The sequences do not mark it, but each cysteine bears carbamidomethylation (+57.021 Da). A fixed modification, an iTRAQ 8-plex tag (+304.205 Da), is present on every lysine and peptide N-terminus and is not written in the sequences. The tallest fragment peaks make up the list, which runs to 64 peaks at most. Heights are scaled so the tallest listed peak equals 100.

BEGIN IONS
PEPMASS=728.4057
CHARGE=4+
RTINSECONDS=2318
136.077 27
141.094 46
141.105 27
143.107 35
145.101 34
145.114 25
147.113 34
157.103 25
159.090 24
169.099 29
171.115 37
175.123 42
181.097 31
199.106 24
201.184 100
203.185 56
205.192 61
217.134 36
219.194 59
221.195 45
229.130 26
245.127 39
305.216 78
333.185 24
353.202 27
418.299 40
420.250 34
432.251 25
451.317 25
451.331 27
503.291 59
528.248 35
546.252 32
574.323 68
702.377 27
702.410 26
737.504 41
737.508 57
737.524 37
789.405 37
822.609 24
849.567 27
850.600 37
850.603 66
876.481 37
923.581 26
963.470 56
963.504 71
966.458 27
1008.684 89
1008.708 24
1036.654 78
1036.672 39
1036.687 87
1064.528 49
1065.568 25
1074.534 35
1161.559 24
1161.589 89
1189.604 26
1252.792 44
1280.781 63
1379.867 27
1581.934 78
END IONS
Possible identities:
1. KLWPFVSDPAPTSSSQAAVSAR, 0.99
Modifications: only the fixed ones; Elemental formula: C117[13C]14H208N34[15N]2O38; Precursor mass error: +2.6 ppm; Intensity explained: 36%; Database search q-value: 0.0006; Neutral mass: 2909.594 Da
Interpreted peaks:
| m/z | ion |
|---|---|
| 1008.684 | a(3) |
| 1161.589 | y(12) |
| 1581.934 | b(8) |
| 574.323 | y(6) |
| 1280.781 | b(5) |
| 503.291 | y(5) |
| 737.508 | b(1) |
| 963.470 | y(10) |
| 1064.528 | y(11) |
| 1252.792 | a(5) |
| 1036.672 | b(3) |
| 850.600 | b(2) |
| 789.405 | y(8) |
| 546.252 | internal-PFVSD |
| 1379.867 | b(6) |
| 702.377 | y(7) |
| 229.130 | y(2)-NH3 |
| 432.251 | y(4) |
| 822.609 | a(2) |
| 159.090 | immonium W |
| 333.185 | y(3) |

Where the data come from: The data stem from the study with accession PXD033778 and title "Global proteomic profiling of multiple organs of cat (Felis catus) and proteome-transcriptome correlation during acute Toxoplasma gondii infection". The sample analysed here came from Felis catus. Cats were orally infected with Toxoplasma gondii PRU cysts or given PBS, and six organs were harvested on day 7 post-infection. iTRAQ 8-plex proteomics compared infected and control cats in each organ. Experimental condition: time: 7 days post-infection. The digest was prepared with trypsin. Analysis was carried out on TripleTOF 5600.